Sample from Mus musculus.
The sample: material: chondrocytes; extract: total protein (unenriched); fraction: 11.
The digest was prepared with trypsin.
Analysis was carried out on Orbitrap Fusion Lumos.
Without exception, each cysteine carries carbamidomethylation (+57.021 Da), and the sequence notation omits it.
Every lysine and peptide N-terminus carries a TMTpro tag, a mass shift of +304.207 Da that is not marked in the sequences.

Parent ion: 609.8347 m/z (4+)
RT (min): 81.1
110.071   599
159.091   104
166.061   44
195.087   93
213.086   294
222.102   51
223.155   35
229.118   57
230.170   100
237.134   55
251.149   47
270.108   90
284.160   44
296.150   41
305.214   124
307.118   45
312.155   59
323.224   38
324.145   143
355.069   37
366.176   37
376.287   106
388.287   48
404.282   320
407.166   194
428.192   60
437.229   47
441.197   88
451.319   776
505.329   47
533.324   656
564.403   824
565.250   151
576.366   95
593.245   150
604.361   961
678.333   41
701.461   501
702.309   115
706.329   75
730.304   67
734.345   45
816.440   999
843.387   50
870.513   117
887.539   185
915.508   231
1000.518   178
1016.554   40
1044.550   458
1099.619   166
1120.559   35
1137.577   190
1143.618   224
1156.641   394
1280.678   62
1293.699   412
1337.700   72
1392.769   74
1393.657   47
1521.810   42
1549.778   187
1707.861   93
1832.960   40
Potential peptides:
  VEAPDVEVHGPDWHLK | 99%
Calculated monoisotopic mass: 2435.3094 Da; Share of listed intensity explained: 86%; Backbone bonds with an ion: 13 of 15; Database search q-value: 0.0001; Source protein: AHNAK nucleoprotein (Ahnak, E9Q616); Protein positions: 1613-1628; Taxon: Mus musculus; Neutral mass: 2435.310 Da; Order not shown by the fragments: P4-D5, P11-D12
Interpreted peaks:
- b5, 816.440
- b3, 604.361
- y2, 564.403
- y1, 451.319
- b2, 533.324
- imm(H), 110.071
- y3, 701.461
- b7, 1044.550
- y8, 1293.699
- y7, 1156.641
- b1, 404.282
- int(PD), 213.086
- b6, 915.508
- b8, 1143.618
- int(HGPD), 407.166
- b12, 1549.778
- y4, 887.539
- y6, 1099.619
- int(WH), 324.145
- tag ion, 305.214
- y4-NH3, 870.513
- a1, 376.287
- imm(W), 159.091
- a3, 576.366
- int(HG), 195.087
- int(GPD), 270.108
- int(PDVE), 441.197
- y9, 1392.769
- b10, 1337.700
- b9, 1280.678
- int(PDV), 312.155
- int(VE), 229.118
- int(VH), 237.134
- a2, 505.329
- int(HL), 251.149
- int(WHL), 437.229
- y10, 1521.810
- int(WH-CO), 296.150
- a7, 1016.554
- y13, 1832.960
- int(EVH), 366.176
- int(HL-CO), 223.155